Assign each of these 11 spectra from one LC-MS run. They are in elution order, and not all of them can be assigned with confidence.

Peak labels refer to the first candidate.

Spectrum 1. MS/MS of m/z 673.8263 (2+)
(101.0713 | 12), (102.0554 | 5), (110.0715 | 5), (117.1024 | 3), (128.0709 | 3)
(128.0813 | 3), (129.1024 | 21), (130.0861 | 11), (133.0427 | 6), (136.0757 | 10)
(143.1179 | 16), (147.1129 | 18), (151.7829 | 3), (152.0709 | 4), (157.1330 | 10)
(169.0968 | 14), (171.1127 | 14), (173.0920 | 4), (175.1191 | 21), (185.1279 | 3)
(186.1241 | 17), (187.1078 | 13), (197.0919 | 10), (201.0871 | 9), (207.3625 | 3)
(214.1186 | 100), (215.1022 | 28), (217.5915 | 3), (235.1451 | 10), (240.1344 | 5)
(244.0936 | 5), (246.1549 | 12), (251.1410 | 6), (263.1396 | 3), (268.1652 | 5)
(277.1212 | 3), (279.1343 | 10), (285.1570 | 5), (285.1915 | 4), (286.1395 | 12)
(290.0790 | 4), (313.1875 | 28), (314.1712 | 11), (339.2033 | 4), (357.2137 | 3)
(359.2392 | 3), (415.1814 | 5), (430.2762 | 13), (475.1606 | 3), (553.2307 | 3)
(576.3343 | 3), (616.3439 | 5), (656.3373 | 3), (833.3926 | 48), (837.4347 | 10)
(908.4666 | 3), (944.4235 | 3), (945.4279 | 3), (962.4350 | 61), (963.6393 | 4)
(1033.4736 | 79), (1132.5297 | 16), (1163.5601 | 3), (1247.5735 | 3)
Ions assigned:
  102.0554 E immonium
  133.0427 C(cam) immonium
  143.1179 internal VA-CO
  157.1330 internal AL-CO
  171.1127 internal VA
  173.0920 internal AE-CO
  175.1191 y1
  185.1279 internal AL
  186.1241 a2
  197.0919 b2-NH3
  201.0871 internal AE
  214.1186 b2
  244.0936 internal GGE
  246.1549 y2
  285.1570 internal NVA
  285.1915 a3
  290.0790 internal EC(cam)
  313.1875 b3
  314.1712 internal EAL
  359.2392 y3
  430.2762 y4
  616.3439 y6
  656.3373 y7-NH3
  833.3926 y8
  944.4235 y9-H2O
  945.4279 y9-H2O 13C
  962.4350 y9
  1033.4736 y10
  1132.5297 y11
Leading candidate: VNVAEC(cam)GGEALAR isolated at M+1
Match probability: 0.80
Other contenders: VN(deam)VAEC(cam)GGEALAR (prob. 0.10)
A deamidated peptide is hard to tell from a heavier isotope of the unmodified one.

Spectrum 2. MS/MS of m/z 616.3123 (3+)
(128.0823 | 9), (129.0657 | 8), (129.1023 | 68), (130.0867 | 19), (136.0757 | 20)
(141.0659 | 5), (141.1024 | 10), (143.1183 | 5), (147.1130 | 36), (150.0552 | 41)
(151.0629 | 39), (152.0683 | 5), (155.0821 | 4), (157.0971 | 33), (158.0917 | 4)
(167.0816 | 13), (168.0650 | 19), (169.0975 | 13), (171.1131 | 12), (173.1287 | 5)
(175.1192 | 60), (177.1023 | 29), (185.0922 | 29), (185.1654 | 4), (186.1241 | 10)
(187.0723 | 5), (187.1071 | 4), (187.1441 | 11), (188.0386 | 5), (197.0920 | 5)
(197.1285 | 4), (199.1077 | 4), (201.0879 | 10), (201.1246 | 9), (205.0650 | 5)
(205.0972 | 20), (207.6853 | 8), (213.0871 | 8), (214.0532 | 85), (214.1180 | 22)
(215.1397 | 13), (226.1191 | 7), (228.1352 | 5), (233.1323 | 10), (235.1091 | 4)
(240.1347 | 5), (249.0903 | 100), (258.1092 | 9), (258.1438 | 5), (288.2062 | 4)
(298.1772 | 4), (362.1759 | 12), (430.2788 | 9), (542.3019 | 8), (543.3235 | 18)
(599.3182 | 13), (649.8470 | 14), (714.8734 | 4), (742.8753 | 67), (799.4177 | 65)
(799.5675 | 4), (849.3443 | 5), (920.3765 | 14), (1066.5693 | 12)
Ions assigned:
  158.0917 y1-NH3
  175.1192 y1
  185.0922 b2-CH4SO
  186.1241 y3-H2O 2+
  249.0903 b2
  288.2062 y2
  298.1772 b3-CH4SO
  362.1759 b3
  542.3019 y10 2+
  543.3235 y5
  599.3182 y11 2+
  649.8470 y12 2+
  742.8753 y14 2+
  799.4177 y15 2+
  1066.5693 y10-NH3
Leading candidate: TM(ox)IGETNPAESRPGTIR isolated at M+1
Match probability: 0.99

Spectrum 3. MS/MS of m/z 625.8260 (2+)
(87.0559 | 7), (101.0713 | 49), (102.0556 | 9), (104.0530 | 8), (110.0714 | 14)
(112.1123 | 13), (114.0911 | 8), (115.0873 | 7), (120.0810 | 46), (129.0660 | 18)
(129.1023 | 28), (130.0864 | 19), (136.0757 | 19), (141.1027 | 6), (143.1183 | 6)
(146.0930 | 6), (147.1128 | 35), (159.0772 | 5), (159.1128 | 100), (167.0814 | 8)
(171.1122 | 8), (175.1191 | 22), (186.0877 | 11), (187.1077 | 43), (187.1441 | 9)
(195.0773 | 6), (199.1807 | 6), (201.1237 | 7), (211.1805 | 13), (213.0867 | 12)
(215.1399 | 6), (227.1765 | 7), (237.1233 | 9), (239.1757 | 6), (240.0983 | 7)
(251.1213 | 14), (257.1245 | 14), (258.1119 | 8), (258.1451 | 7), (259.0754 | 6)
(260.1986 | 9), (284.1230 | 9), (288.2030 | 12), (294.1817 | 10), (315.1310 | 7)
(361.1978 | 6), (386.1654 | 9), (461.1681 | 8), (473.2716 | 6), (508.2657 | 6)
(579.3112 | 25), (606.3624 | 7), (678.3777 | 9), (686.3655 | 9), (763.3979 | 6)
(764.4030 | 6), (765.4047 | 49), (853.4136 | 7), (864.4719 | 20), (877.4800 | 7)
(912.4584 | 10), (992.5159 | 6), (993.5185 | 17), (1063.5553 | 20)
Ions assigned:
  101.0713 a2
  102.0556 E immonium
  120.0810 F immonium
  129.0660 b2
  175.1191 y1
  240.0983 b3-NH3
  257.1245 b3
  258.1451 internal SVA
  315.1310 internal GQE
  361.1978 y2
  386.1654 b4
  508.2657 y3
  579.3112 y4
  678.3777 y5
  765.4047 y6
  864.4719 y7
  993.5185 y8
Leading candidate: AGQEVSVAFWR isolated at M+1
Match probability: 0.99

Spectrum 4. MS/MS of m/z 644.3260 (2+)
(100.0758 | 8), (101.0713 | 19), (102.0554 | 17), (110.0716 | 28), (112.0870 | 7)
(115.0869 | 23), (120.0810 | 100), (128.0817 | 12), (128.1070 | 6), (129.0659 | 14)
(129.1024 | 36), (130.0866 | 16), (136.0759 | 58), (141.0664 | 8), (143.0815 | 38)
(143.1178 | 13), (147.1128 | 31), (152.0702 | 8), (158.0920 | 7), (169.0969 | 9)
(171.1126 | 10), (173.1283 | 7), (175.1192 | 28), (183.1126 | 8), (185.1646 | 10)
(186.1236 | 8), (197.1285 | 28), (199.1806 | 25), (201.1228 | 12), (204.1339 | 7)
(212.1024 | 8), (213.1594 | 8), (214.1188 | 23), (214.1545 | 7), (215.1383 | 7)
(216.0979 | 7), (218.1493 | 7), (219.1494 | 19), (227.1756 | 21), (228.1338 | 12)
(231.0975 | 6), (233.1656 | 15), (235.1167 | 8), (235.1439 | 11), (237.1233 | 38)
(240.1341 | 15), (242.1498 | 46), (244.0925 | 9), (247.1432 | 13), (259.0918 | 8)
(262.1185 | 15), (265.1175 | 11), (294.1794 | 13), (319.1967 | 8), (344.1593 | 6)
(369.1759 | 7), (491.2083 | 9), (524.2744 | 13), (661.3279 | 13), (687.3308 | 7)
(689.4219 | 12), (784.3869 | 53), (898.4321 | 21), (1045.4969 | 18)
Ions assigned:
  102.0554 E immonium
  115.0869 a2
  120.0810 F immonium
  129.1024 y1-H2O
  130.0866 y1-NH3
  136.0759 Y immonium
  143.0815 b2
  143.1178 internal AV-CO
  147.1128 y1
  171.1126 internal AV
  212.1024 internal NP
  214.1545 a3
  219.1494 internal VF-CO
  231.0975 internal TE
  237.1233 internal YT-CO
  242.1498 b3
  247.1432 internal VF
  262.1185 internal FN
  265.1175 internal YT
  294.1794 y2
  524.2744 y4
  687.3308 y5
  784.3869 y6
  898.4321 y7
  1045.4969 y8
Leading candidate: AAVFNPYTEFK isolated at M+1
Match probability: 0.99

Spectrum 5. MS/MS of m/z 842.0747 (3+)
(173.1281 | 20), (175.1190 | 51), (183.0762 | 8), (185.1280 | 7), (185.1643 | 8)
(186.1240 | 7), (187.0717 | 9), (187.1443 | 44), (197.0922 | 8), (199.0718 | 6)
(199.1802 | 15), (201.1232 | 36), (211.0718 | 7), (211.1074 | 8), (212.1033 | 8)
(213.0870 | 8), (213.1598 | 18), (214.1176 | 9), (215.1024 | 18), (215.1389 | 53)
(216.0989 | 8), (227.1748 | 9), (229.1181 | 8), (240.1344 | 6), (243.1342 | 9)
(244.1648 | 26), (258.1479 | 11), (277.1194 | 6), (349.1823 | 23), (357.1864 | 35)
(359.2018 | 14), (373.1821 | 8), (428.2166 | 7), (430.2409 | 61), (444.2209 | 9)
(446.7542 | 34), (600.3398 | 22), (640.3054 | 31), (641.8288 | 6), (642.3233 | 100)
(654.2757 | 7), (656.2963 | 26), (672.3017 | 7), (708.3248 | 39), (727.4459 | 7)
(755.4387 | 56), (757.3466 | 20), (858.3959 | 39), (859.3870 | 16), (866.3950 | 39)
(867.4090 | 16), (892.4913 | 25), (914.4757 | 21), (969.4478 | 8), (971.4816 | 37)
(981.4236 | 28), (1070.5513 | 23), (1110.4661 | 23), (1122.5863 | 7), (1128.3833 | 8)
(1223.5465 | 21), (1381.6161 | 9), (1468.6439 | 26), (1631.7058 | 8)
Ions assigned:
  175.1190 y1
  349.1823 y3
  428.2166 b4
  446.7542 b8 2+
  641.8288 b12-H2O 2+
  642.3233 b12-NH3 2+
  708.3248 y6
  727.4459 a7
  755.4387 b7
  866.3950 y8
  892.4913 b8
  981.4236 y9
  1110.4661 y10
  1223.5465 y11
  1381.6161 y13
  1468.6439 y14
  1631.7058 y15
Leading candidate: RGDVLTLHYSGTLEDGTPFDSSR isolated at M+1
Match probability: 0.99

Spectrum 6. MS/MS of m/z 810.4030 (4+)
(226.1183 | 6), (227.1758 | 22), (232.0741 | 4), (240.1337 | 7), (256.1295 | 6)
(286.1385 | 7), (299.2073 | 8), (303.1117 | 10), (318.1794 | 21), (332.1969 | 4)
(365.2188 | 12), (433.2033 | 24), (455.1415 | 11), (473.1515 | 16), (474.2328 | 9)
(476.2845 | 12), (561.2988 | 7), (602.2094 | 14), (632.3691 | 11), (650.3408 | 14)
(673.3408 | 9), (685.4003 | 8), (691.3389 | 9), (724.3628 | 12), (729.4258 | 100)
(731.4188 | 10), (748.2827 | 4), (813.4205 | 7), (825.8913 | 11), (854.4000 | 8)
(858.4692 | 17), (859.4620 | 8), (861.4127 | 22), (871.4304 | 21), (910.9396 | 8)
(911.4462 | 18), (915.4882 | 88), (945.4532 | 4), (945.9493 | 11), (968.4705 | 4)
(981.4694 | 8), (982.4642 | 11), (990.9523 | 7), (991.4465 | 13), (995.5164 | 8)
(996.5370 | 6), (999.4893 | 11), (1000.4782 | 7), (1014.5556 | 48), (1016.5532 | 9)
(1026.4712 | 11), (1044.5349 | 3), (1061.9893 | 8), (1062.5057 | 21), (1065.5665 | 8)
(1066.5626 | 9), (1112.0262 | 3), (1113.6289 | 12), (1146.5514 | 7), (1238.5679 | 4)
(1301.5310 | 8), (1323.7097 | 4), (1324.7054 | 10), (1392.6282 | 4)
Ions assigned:
  227.1758 b2
  232.0741 internal C(cam)A
  286.1385 internal VGE
  303.1117 internal C(cam)AA
  365.2188 y7 2+
  476.2845 y4
  632.3691 y6
  729.4258 y7
  825.8913 b15 2+
  858.4692 y8
  861.4127 b16 2+
  910.9396 b17 2+
  911.4462 b17 2+ 13C
  915.4882 y9
  990.9523 b18 2+
  991.4465 b18 2+ 13C
  996.5370 y10-H2O
  1014.5556 y10
  1026.4712 b19 2+
  1061.9893 b20 2+
  1113.6289 y11
Leading candidate: IITVEDHYHEGGIGEAVC(cam)AAVVGEPGVTVTR isolated at M+3
Match probability: 0.90

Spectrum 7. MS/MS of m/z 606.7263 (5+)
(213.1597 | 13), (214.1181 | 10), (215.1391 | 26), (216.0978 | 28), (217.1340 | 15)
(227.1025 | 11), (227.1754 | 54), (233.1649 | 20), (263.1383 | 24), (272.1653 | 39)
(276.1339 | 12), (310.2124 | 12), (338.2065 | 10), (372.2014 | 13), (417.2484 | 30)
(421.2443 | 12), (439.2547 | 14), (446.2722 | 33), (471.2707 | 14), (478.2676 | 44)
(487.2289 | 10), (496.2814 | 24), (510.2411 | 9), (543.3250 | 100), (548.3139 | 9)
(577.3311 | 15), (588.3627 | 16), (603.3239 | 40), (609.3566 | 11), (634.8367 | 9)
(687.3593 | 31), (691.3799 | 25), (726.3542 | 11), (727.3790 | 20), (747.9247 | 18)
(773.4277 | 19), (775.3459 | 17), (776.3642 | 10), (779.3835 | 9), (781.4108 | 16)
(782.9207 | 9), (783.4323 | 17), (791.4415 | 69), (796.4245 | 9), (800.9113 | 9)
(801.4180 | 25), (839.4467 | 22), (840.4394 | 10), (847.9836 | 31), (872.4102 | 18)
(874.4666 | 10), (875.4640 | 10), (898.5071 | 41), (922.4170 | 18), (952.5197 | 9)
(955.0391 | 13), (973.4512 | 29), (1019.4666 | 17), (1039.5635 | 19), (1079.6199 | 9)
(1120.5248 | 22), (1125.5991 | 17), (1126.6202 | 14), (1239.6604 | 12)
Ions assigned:
  272.1653 y5 2+
  276.1339 internal GAF
  446.2722 y4
  487.2289 b10 2+
  543.3250 y5
  577.3311 y9 2+
  634.8367 y10 2+
  691.3799 y11 2+
  747.9247 y12 2+
  782.9207 y13-NH3 2+
  791.4415 y13 2+
  847.9836 y14 2+
  898.5071 y15 2+
  955.0391 y16 2+
  973.4512 b10
  1120.5248 b11
Leading candidate: TPFAAHGYGAFLTLSILDRYYKPGITR isolated at M+1
Match probability: 0.90

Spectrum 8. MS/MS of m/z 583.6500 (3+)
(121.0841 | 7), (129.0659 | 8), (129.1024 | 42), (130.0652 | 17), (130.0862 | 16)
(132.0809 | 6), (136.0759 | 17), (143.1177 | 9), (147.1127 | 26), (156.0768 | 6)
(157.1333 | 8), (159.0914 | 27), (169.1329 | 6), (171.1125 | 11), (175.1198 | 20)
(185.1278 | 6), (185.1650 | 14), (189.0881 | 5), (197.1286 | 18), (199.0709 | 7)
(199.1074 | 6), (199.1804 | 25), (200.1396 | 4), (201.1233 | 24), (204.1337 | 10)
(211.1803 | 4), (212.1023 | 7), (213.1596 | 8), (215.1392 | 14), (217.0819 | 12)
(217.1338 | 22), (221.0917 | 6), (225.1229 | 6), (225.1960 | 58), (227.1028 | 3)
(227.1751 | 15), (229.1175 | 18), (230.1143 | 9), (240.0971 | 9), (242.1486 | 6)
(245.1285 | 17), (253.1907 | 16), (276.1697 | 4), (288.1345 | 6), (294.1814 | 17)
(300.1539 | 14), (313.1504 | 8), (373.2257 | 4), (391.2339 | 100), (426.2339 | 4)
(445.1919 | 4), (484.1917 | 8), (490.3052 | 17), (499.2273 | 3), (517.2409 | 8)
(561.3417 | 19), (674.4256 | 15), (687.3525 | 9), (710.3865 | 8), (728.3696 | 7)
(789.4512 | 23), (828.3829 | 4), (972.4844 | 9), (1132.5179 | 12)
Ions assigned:
  129.1024 y1-H2O
  130.0862 y1-NH3
  147.1127 y1
  159.0914 W immonium
  276.1697 y2-H2O
  288.1345 b2
  294.1814 y2
  300.1539 internal DLA
  373.2257 y3-H2O
  391.2339 y3
  445.1919 internal SELD
  490.3052 y4
  499.2273 b4-H2O
  517.2409 b4
  561.3417 y5
  674.4256 y6
  789.4512 y7
  828.3829 b7-H2O
Leading candidate: WTQTLSELDLAVPFK isolated at M+1
Match probability: 0.99

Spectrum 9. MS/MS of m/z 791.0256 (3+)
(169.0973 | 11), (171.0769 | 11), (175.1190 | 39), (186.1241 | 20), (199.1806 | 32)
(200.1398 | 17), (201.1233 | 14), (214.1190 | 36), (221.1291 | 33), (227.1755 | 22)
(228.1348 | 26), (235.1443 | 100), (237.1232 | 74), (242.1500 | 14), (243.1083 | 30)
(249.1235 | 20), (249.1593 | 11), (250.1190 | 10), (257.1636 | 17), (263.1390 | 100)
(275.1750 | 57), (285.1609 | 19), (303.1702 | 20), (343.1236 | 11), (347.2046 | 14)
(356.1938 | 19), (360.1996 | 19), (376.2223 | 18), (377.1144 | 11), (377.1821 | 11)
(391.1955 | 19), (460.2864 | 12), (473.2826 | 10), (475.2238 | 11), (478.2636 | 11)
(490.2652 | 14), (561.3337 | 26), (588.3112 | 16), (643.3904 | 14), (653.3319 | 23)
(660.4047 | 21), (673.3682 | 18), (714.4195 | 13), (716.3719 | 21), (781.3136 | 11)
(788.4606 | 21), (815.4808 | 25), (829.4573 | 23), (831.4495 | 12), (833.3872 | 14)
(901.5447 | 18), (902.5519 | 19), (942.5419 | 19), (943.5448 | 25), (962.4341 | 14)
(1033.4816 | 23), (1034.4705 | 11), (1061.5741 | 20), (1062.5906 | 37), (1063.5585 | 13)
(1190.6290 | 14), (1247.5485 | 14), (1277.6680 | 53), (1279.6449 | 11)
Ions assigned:
  235.1443 a2
  237.1232 y2
  263.1390 b2
  356.1938 internal AANV
  376.2223 b3
  377.1144 internal DM(ox)N
  391.1955 internal YIN
  490.2652 b4
  653.3319 b5
  1034.4705 y10-H2O
  1247.5485 b10
Leading candidate: VYINYFDM(ox)NAANVGWNGSTFA isolated at M+1
Match probability: 0.70
Other contenders: something unlisted (prob. 0.30)

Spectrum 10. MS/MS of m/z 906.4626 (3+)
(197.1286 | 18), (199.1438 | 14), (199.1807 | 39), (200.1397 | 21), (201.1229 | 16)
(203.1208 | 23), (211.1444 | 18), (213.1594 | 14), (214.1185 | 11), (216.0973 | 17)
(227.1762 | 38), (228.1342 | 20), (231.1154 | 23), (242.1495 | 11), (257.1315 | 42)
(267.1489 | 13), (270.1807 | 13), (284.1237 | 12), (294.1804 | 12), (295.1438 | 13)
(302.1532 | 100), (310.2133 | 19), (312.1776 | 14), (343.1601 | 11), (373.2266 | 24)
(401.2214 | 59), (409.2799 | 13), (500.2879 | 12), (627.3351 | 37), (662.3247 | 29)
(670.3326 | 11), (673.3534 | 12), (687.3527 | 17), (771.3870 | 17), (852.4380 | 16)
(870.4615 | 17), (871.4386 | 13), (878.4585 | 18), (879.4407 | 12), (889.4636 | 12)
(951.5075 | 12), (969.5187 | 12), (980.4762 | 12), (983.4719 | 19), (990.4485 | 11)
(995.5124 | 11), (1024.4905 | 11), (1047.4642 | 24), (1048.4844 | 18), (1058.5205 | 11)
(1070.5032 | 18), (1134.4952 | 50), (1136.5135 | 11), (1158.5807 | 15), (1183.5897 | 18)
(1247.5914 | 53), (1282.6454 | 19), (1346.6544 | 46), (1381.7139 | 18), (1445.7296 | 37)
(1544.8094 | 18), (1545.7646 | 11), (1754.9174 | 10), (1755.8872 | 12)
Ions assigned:
  257.1315 y4-NH3 2+
  302.1532 b3
  310.2133 internal PIV
  312.1776 y2
  373.2266 a4
  401.2214 b4
  409.2799 internal PIVV
  500.2879 b5
  627.3351 y5
  983.4719 y9-CH4SO
  990.4485 y8
  1047.4642 y9
  1058.5205 b11
  1070.5032 y10-CH4SO
  1134.4952 y10
  1183.5897 y11-CH4SO
  1247.5914 y11
  1282.6454 y12-CH4SO
  1346.6544 y12
  1381.7139 y13-CH4SO
  1445.7296 y13
  1544.8094 y14
  1754.9174 y16
Leading candidate: GLMVVTGSESPIVVVLSGSM(ox)EPAFHR isolated at M+2
Match probability: 0.99

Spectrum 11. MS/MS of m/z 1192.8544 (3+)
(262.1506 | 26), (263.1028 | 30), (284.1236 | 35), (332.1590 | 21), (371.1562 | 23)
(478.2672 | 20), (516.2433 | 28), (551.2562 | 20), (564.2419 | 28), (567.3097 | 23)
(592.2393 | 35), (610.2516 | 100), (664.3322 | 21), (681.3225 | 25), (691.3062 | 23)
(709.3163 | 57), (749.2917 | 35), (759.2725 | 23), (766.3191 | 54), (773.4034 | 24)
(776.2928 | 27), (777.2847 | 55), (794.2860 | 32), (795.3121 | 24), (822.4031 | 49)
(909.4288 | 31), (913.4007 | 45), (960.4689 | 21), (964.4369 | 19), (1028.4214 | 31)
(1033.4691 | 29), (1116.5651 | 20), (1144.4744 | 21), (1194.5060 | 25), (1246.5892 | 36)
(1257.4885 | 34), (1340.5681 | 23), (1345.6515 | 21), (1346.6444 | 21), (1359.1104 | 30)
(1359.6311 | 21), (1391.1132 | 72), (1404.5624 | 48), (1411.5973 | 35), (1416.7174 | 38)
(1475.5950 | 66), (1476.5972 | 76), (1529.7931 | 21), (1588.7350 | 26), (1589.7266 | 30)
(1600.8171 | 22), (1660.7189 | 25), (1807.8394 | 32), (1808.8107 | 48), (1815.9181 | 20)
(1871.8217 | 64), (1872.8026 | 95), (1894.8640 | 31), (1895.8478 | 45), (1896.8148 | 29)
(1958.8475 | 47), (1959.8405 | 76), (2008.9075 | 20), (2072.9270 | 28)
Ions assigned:
  263.1028 b2
  284.1236 internal PDA
  332.1590 internal PSF
  371.1562 internal SPDA
  516.2433 y4
  610.2516 internal PSFYD
  709.3163 internal PSFYDV
  749.2917 y6-NH3
  766.3191 y6
  776.2928 b7-H2O
  777.2847 b7-NH3
  913.4007 y7
  1028.4214 y8
  1257.4885 y10
  1340.5681 y11-CH4SO
  1404.5624 y11
  1411.5973 y12-CH4SO
  1475.5950 y12
  1476.5972 y12 13C
  1871.8217 y16
  1896.8148 b17-H2O
  1958.8475 y17
  1959.8405 y17 13C
Leading candidate: FDSNSGWPSFYDVISPDAIAFNDDFSYGM(ox)HR isolated at M+3
Match probability: 0.80
Other contenders: FDSNSGWPSFYDVISPDAIAFNDDFSYGMH(ox)R isolated at M+3 (prob. 0.05); something unlisted (prob. 0.15)
Same sequence; the site is what is uncertain.

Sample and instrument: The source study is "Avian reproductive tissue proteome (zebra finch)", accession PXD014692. The sample analysed here came from Taeniopygia guttata. The sample: run type: fraction series; extract: RIPA buffer protein extract, SDS-PAGE in-gel tryptic digest. Protease used: trypsin. Recorded with HCD fragmentation (instrument: Q Exactive).